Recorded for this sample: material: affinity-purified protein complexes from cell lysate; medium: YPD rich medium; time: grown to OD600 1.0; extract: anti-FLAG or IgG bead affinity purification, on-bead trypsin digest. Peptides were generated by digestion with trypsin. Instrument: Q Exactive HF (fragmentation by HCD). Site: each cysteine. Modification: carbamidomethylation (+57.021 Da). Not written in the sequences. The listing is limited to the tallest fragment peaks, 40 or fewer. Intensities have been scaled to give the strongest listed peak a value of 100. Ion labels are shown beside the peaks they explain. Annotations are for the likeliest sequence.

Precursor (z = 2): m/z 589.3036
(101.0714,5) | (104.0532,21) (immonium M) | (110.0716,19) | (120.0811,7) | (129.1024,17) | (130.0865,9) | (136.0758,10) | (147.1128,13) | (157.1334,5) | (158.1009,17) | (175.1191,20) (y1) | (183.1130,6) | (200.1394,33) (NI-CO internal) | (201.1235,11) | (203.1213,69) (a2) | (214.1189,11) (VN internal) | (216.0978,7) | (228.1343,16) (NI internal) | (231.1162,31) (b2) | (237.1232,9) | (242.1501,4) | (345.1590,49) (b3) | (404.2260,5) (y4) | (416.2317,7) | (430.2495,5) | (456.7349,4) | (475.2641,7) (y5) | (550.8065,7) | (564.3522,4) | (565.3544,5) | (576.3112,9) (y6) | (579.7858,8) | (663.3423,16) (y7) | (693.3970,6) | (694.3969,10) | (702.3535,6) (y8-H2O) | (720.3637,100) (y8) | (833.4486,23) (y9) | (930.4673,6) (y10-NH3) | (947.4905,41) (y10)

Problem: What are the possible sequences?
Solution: MVNIGSTATGAR, 0.99

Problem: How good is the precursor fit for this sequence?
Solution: A theoretical m/z of 589.3033 puts the error at +0.5 ppm.